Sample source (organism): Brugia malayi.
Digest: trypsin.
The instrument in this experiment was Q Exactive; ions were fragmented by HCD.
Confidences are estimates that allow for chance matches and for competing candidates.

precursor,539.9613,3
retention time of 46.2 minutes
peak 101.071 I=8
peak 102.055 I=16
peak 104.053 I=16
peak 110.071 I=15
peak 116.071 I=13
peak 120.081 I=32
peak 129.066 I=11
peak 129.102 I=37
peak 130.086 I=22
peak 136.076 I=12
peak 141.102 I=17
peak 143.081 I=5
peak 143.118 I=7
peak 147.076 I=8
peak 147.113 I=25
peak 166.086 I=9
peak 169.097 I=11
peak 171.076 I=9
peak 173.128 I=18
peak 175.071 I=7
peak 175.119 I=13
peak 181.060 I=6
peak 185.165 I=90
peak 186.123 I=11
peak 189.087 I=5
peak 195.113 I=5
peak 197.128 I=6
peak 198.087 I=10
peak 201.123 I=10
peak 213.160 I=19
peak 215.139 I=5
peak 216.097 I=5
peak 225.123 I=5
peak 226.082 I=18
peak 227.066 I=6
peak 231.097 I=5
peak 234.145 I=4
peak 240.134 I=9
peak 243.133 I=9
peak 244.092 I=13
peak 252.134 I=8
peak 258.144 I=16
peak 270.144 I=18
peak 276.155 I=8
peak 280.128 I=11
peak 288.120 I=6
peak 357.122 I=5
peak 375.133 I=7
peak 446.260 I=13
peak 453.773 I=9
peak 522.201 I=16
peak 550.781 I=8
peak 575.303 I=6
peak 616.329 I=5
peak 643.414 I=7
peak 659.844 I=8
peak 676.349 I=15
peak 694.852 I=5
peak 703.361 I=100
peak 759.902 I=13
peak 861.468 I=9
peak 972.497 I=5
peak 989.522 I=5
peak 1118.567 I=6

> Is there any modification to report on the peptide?
Yes. What should be reported: carbamidomethylation on K8.

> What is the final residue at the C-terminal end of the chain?
Lysine, i.e. K.

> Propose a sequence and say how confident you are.
VISSIEQK(cam)TEGLEK - 0.90

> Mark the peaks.
imm. Q 101.071
imm. E 102.055
y1-18 129.102
y1-17 130.086
internal SS-28 147.076
y1 147.113
internal IS-28 173.128
internal SS 175.071
a2 185.165
internal IS 201.123
b2 213.160
internal IE-28 215.139
internal IE-18 225.123
internal TE 231.097
internal IE 243.133
y2-18 258.144
y2 276.155
internal TEG 288.120
y4 446.260
y9-18^2 550.781
y5 575.303
y10^2 616.329
y11^2 659.844
y6 676.349
y12-17^2 694.852
y12^2 703.361
y13^2 759.902
y7 861.468
y8-17 972.497
y8 989.522
y9 1118.567